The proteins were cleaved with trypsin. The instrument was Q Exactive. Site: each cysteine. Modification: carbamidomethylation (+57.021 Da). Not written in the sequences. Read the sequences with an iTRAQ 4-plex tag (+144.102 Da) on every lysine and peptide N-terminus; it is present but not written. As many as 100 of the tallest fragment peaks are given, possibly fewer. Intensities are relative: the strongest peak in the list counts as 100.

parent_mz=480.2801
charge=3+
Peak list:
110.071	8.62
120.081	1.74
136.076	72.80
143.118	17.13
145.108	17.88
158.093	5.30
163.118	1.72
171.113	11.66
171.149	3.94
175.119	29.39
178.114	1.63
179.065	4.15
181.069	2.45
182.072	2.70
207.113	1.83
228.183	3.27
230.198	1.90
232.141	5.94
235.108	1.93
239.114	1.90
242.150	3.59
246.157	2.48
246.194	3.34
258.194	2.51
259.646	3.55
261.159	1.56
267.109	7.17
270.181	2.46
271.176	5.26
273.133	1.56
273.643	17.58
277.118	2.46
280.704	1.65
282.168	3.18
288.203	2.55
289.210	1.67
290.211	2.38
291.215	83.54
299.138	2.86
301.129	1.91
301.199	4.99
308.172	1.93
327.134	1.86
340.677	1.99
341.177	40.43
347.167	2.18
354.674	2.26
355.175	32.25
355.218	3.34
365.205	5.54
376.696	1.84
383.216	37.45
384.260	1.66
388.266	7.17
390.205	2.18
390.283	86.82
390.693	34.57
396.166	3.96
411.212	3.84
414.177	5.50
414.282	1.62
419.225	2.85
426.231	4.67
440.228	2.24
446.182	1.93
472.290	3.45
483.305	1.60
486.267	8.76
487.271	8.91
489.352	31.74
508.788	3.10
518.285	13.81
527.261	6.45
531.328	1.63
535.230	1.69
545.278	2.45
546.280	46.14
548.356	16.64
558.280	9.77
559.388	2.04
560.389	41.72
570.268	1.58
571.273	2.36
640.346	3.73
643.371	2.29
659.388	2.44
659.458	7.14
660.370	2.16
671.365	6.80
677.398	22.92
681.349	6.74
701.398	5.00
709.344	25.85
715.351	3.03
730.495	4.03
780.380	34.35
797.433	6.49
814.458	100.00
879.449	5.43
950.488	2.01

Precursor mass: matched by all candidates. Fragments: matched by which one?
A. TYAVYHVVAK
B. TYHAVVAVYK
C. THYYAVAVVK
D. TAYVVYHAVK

C. Matched b and y ions by option: 5 for A, 4 for B, 17 for C and 3 for D.

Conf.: 99%
Explained peaks:
m/z 110.07: immonium H
m/z 136.08: immonium Y
m/z 143.12: int AV-CO
m/z 145.11: cleaved tag
m/z 171.11: int AV
m/z 207.11: int YA-CO
m/z 235.11: int YA
m/z 242.15: int AVA
m/z 246.16: b1
m/z 270.18: int VAV
m/z 273.13: int HY-CO
m/z 273.64: b3++
m/z 291.22: y1
m/z 299.14: int YY-CO
m/z 301.13: int HY
m/z 327.13: int YY
m/z 355.18: b4++
m/z 355.22: a2
m/z 365.21: b2-H2O
m/z 383.22: b2
m/z 390.28: y2
m/z 390.69: b5++
m/z 440.23: b6++
m/z 489.35: y3
m/z 518.29: a3
m/z 535.23: int HYYA
m/z 546.28: b3
m/z 560.39: y4
m/z 659.46: y5
m/z 681.35: a4
m/z 709.34: b4
m/z 730.50: y6
m/z 780.38: b5
m/z 879.45: b6
m/z 950.49: b7